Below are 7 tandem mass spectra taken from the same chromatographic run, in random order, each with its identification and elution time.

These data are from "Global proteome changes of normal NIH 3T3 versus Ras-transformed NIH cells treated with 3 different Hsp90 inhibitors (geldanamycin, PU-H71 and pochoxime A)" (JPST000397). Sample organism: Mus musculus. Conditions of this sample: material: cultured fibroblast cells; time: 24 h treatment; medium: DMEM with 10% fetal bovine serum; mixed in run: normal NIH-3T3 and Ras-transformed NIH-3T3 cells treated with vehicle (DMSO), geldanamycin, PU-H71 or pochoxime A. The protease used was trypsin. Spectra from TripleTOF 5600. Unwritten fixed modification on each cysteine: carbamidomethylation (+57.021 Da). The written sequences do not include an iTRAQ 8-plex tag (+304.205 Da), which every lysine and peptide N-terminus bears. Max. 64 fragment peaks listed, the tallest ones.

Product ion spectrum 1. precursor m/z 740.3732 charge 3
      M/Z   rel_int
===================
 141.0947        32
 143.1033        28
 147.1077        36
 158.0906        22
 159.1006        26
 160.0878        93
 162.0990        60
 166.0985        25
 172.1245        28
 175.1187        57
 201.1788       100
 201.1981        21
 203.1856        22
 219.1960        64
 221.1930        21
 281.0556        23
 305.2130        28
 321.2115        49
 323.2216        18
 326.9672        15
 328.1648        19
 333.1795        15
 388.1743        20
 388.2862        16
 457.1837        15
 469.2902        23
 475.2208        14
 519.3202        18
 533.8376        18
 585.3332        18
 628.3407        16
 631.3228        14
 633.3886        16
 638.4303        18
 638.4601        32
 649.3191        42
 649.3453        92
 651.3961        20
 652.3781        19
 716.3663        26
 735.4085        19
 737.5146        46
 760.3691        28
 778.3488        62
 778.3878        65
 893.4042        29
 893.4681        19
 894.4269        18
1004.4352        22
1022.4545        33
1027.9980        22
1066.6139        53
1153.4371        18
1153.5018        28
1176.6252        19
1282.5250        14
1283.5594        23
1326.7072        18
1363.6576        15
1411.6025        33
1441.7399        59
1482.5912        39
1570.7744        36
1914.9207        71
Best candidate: KAEEMEDEPFTER, probability 99%
Fragment ions:
y(1)-NH3 158.09
y(1) 175.12
intact tag 305.21
int. EPFT 475.22
y(5)-H2O 631.32
y(5) 649.32
b(1) 737.51
y(6)-H2O 760.37
y(6) 778.39
y(7) 893.40
y(8)-H2O 1004.44
y(8) 1022.45
y(9) 1153.50
y(10) 1282.53
b(6) 1326.71
b(7) 1441.74
y(12) 1482.59
b(8) 1570.77
RT: 25.7 min

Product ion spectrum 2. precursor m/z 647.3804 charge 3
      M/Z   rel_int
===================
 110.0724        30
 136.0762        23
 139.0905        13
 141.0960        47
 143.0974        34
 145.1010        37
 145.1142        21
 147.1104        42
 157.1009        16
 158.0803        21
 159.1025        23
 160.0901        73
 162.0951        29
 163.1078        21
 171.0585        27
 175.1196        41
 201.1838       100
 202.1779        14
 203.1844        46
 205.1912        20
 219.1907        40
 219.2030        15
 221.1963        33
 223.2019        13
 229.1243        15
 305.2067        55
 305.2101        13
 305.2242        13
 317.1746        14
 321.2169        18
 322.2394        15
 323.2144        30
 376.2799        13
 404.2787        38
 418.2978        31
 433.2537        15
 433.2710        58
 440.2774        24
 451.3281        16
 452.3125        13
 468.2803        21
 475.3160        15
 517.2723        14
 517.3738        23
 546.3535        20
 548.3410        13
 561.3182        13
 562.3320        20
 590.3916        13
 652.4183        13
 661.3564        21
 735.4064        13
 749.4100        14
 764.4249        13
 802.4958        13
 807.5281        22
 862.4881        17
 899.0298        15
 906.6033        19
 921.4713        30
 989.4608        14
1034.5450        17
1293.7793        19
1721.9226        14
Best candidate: QLDMELVSIKR, probability 99%
Fragment ions:
y(1) 175.12
intact tag 305.21
y(4)^2 404.28
b(1) 433.27
b(2) 546.35
y(2)-NH3 590.39
y(4) 807.53
y(5) 906.60
b(5) 921.47
b(6) 1034.55
RT: 35.2 min

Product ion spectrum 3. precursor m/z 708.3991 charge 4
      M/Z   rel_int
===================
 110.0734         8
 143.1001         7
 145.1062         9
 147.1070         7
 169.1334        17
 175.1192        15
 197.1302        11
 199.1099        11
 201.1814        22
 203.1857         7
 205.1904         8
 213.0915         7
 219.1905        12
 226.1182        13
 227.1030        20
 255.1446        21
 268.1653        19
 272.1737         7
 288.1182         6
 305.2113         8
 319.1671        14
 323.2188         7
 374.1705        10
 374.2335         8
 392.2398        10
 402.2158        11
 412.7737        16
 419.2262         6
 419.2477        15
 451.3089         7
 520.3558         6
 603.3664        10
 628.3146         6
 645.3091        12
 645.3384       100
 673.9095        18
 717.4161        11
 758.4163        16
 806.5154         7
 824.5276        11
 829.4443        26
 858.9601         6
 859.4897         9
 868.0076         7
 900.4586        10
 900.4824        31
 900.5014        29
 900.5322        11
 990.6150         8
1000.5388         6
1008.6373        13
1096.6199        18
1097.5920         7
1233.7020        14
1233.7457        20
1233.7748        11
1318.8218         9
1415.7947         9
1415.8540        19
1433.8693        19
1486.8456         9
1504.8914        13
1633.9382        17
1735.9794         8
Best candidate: SKPSPQLSAETPVAALPEFPR, probability 99%
Fragment ions:
int. PV-CO 169.13
y(1) 175.12
int. PV 197.13
int. TP 199.11
int. PQ 226.12
int. PE 227.10
y(2)-NH3 255.14
int. PVA 268.17
y(2) 272.17
int. SAE 288.12
intact tag 305.21
int. PEF 374.17
b(1) 392.24
y(3)-NH3 402.22
b(2)^2 412.77
y(3) 419.25
y(5)-NH3 628.31
y(5) 645.34
b(7)^2 673.91
y(6) 758.42
y(7) 829.44
b(11)-NH3^2 859.49
b(11)^2 868.01
y(8) 900.50
b(4)-H2O 990.62
b(4) 1008.64
y(10) 1096.62
b(6) 1233.75
b(8)-H2O 1415.85
b(8) 1433.87
b(9) 1504.89
b(10) 1633.94
RT: 38.4 min

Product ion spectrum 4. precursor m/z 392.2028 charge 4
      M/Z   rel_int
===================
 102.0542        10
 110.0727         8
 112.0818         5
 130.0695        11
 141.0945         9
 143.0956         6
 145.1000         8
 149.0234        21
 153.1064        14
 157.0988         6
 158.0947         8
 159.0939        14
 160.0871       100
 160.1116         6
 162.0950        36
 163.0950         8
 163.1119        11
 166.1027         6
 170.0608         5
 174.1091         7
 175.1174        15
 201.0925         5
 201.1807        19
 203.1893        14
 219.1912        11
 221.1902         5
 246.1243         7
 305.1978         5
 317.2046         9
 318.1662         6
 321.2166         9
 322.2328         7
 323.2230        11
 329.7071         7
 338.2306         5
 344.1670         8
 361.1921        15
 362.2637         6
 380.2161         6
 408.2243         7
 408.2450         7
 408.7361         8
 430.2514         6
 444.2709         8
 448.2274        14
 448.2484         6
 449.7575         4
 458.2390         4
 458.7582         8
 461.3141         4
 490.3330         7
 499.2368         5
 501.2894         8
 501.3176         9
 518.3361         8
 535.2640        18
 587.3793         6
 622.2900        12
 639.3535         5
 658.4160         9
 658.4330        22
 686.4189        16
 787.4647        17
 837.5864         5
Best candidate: RGPAEESSSWR, probability 99%
Fragment ions:
imm E 102.05
y(1)-NH3 158.09
imm W 159.09
y(1) 175.12
y(2)-NH3 344.17
y(2) 361.19
b(5)^2 408.25
y(3) 448.23
b(1) 461.31
a(2) 490.33
b(2)-NH3 501.32
b(2) 518.34
y(4) 535.26
a(3) 587.38
y(5) 622.29
b(4) 686.42
RT: 13.6 min

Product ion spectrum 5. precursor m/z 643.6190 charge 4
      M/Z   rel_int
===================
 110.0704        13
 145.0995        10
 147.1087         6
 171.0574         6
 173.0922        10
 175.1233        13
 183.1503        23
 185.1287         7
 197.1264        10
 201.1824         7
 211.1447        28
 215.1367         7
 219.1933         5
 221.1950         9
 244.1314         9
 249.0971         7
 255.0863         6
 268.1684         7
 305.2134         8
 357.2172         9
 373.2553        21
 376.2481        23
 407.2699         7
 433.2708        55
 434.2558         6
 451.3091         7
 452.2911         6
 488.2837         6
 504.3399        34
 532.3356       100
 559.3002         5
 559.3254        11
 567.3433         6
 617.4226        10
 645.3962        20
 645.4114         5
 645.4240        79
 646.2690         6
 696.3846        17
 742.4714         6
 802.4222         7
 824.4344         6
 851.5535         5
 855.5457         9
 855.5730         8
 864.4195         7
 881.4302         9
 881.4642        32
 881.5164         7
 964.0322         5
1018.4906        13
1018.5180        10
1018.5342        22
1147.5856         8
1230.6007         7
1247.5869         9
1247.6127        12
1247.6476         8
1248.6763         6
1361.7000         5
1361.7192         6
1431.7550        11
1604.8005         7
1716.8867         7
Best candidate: AGVLPLLTAAITQHGQHADVVR, probability 99%
Fragment ions:
imm H 110.07
int. TA 173.09
int. LP-CO 183.15
int. AI 185.13
int. LP 211.14
int. TAA 244.13
intact tag 305.21
y(3) 373.26
b(1) 376.25
b(2) 433.27
y(4) 488.28
a(3) 504.34
b(3) 532.34
y(5) 559.33
b(4) 645.42
y(6) 696.38
b(5) 742.47
y(15)^2 802.42
y(7) 824.43
b(6) 855.57
y(8)-NH3 864.42
y(8) 881.46
y(18)^2 964.03
y(9) 1018.52
y(11)-NH3 1230.60
y(11) 1247.61
y(13) 1431.76
y(16) 1716.89
RT: 46.6 min

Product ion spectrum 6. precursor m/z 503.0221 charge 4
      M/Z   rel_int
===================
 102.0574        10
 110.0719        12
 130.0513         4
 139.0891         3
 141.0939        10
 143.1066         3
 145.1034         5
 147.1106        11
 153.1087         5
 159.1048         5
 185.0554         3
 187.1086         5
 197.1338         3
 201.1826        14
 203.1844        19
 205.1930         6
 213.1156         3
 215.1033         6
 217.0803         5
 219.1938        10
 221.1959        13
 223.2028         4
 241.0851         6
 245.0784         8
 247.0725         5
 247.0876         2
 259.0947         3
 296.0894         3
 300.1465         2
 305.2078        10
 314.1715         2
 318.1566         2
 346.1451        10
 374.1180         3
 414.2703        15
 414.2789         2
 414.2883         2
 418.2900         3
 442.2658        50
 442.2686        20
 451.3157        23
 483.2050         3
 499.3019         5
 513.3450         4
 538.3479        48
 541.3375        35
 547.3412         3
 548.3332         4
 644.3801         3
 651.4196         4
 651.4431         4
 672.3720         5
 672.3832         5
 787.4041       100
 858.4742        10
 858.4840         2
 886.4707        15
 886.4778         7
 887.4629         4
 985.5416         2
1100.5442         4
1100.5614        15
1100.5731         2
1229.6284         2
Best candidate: HVMDVVDEELSK, probability 99%
Fragment ions:
imm H 110.07
int. DV-CO 187.11
int. DV 215.10
int. DE-CO 217.08
int. DE 245.08
int. MD 247.07
int. DVV 314.17
int. VMD 346.15
int. DEE 374.12
a(1) 414.28
b(1) 442.27
y(1) 451.32
a(2) 513.35
y(2) 538.35
b(2) 541.34
a(3) 644.38
y(3) 651.44
b(3) 672.38
b(4) 787.40
a(5) 858.47
b(5) 886.48
b(6) 985.54
b(7) 1100.57
b(8) 1229.63
RT: 37.2 min

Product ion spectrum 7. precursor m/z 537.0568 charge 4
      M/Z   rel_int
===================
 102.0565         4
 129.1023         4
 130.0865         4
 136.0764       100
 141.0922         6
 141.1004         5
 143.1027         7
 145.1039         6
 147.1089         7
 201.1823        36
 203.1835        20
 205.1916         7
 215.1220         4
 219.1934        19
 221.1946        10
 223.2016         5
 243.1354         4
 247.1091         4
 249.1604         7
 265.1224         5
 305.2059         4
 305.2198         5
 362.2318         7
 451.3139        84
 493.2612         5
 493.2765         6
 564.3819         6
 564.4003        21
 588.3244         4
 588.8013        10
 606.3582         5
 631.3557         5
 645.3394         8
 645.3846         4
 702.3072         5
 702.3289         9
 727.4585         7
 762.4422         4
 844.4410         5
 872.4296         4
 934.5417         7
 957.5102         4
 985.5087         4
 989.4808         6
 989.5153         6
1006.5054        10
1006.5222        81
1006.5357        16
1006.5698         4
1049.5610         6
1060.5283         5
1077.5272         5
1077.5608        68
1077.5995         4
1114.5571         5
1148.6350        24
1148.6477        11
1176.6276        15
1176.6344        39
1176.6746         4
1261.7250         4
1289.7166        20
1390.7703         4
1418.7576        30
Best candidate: GMLREDAVLEYLK, probability 99%
Fragment ions:
imm Y 136.08
int. LE 243.14
b(1) 362.23
y(1) 451.31
b(2) 493.28
y(2) 564.40
b(3) 606.36
y(3) 727.46
b(6)-NH3 989.52
b(6) 1006.54
b(7)-NH3 1060.53
b(7) 1077.56
a(8) 1148.64
b(8) 1176.63
a(9) 1261.73
b(9) 1289.72
a(10) 1390.77
b(10) 1418.76
RT: 41.5 min